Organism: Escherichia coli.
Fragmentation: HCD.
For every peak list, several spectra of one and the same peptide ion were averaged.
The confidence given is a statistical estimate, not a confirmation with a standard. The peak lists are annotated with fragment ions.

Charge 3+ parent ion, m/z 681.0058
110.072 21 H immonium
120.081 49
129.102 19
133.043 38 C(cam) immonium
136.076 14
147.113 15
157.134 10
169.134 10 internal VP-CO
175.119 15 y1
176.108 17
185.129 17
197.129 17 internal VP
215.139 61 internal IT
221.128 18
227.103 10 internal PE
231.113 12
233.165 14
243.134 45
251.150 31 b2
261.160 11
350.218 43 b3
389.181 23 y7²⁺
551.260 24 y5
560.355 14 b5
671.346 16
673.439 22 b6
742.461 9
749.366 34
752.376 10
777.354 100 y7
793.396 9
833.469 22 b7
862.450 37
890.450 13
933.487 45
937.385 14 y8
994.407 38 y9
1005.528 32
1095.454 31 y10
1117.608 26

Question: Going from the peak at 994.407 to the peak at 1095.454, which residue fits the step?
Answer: The gap equals 101.047 and corresponds to threonine (T), which has a residue mass of 101.048.

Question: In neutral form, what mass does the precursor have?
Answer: Neutral mass: 2039.996 Da; formula: (m/z − 1.00728) × 3.

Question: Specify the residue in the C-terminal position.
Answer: Arginine (R).

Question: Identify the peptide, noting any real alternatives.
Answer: LHVPLIC[Carbamidomethyl]ITGC[Carbamidomethyl]PESSMAR [99%]

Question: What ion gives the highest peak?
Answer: It is y7 at m/z 777.354: the last 7 residues (PESSMAR), charge 1+.